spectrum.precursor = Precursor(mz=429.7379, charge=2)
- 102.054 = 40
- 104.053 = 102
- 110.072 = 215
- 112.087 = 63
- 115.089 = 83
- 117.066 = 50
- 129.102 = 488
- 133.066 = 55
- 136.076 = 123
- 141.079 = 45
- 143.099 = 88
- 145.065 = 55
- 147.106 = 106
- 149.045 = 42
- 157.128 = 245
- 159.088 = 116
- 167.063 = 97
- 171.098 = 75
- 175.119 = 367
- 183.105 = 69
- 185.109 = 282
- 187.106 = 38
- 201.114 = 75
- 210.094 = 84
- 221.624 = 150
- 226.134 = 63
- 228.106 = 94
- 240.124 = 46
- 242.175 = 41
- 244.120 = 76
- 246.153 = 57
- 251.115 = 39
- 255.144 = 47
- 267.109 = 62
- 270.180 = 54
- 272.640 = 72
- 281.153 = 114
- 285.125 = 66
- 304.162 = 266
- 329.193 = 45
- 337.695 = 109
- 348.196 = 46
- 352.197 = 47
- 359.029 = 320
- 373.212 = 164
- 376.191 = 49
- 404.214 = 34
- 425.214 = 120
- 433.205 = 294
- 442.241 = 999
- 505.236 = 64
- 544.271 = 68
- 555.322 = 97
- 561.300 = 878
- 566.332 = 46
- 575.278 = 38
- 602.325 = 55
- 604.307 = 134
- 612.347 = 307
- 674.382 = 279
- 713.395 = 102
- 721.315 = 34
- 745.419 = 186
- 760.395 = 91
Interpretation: [Acetyl]-AAIKEER [leaning, 65%]; [Acetyl]-AALKEER [doubtful, 35%]
I/L variants: identical fragment masses.
Measured neutral mass: 857.461 Da
Interpreted peaks for the leading candidate:
102.054,immonium E
112.087,immonium R-NH3
175.119,y1
270.180,a3
272.640,y4-NH3 2+
281.153,y4 2+
304.162,y2
337.695,y5 2+
373.212,y6 2+
433.205,y3
544.271,y4-NH3
561.300,y4
674.382,y5
745.419,y6

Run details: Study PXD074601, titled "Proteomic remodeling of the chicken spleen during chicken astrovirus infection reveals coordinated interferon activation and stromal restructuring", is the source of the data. The sample material stems from Gallus gallus. Spleen homogenized in SDS buffer, FASP digestion with trypsin/LysC after TCEP reduction and MMTS alkylation; nanoAcquity UPLC RP-18 160 min gradient, Q Exactive, data-dependent top-12 MS/MS, label-free quantification. Sample details: strain: specific-pathogen-free White Leghorn; material: spleen; time: 4 days post-infection. The peptides result from digestion with trypsin. Instrument | Q Exactive.